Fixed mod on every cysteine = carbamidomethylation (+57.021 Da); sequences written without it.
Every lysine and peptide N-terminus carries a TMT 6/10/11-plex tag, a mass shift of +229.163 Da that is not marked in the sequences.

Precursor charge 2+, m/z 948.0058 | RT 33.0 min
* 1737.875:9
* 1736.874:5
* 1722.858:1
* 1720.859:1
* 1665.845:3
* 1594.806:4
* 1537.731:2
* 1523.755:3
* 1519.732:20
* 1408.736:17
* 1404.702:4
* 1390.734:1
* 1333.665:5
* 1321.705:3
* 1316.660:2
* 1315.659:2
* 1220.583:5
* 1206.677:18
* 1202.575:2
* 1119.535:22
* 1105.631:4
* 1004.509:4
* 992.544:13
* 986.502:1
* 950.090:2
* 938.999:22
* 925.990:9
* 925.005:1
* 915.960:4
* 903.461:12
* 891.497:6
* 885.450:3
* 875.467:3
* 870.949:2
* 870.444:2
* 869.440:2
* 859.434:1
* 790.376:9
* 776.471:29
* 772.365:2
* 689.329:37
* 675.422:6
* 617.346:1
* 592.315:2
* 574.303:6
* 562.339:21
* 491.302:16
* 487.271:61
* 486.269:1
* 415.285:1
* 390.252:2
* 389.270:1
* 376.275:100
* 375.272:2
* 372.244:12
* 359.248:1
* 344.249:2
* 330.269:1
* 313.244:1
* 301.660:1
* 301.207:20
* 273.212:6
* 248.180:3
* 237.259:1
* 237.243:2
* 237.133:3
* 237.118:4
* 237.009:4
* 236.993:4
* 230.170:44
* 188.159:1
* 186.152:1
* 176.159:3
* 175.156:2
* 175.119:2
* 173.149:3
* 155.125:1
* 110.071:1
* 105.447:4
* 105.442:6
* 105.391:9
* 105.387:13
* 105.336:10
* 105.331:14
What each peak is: 376.28 y1 +K, 491.30 y2 +D, 562.34 y3 +A, 675.42 y4 +I, 776.47 y5 +T, 891.50 y6 +D, 992.54 y7 +T, 1105.63 y8 +I, 1206.68 y9 +T, 1321.71 y10 +D, 1408.74 y11 +S, 1523.76 y12 +D, 1594.81 y13 +A, 301.21 b1 +A, 372.24 b2 +A, 487.27 b3 +D, 574.30 b4 +S, 689.33 b5 +D, 790.38 b6 +T, 903.46 b7 +I, 1004.51 b8 +T, 1119.54 b9 +D, 1220.58 b10 +T, 1333.67 b11 +I, 1404.70 b12 +A, 1519.73 b13 +D, 359.25 y1-NH3, 1390.73 y11-H2O, 772.37 b6-H2O, 885.45 b7-H2O, 986.50 b8-H2O, 1202.58 b10-H2O, 1315.66 b11-H2O, 273.21 a1, 344.25 a2, 875.47 a7, 939.00 prec-H2O++, 230.17 whole tag, 1316.66 b11-H2O M+1
Suggested sequence: AADSDTITDTIADK [99%]
Error: +1.8 ppm; Explained intensity: 79%; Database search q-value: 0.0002; Source protein: MerR family transcriptional regulator (E8L03_00330, A0ABX6NA40); Position in protein: 904-917; Organism: Oceanidesulfovibrio marinus

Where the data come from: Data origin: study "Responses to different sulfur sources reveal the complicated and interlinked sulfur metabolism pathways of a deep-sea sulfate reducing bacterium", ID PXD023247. Sample species: Oceanidesulfovibrio marinus. Conditions of this sample: run type: fraction series; strain: CS1; material: cells. Protease: trypsin. Spectra were recorded on Q Exactive Plus using HCD fragmentation.